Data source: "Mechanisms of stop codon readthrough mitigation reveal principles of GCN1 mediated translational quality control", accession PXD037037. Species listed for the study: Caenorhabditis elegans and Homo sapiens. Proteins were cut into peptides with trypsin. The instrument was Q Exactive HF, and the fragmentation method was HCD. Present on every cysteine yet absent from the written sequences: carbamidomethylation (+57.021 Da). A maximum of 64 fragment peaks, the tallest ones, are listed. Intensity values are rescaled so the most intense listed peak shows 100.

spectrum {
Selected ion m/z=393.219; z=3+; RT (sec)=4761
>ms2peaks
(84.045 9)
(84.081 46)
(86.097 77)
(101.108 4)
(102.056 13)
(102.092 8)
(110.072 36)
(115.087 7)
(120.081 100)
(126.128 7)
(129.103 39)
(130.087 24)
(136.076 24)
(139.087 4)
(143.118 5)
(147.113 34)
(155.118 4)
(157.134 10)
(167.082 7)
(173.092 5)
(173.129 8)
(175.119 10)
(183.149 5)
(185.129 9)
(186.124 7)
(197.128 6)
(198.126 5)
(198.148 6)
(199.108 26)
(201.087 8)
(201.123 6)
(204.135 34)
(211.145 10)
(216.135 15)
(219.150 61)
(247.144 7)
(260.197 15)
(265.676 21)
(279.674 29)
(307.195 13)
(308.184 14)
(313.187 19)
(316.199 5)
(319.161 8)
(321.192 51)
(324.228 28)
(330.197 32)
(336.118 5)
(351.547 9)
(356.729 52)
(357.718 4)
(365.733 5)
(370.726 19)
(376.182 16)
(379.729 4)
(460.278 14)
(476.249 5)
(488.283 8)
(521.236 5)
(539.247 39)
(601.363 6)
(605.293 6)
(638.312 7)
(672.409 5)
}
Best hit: KFEAEIAELK
P(correct): 90%
Bonds covered: 5 of 9 | Source protein: DUF4476 domain-containing protein (CELE_R148.3, Q8ITY8) | Location: 788-797
Marked peaks: 84.045 Imm-E-H2O; 84.081 Imm-K-NH3; 86.097 Imm-L/I; 101.108 a(1); 102.056 Imm-E; 120.081 Imm-F; 129.103 y(1)-H2O; 130.087 y(1)-NH3; 147.113 y(1); 260.197 y(2); 460.278 y(4); 476.249 b(4); 605.293 b(5)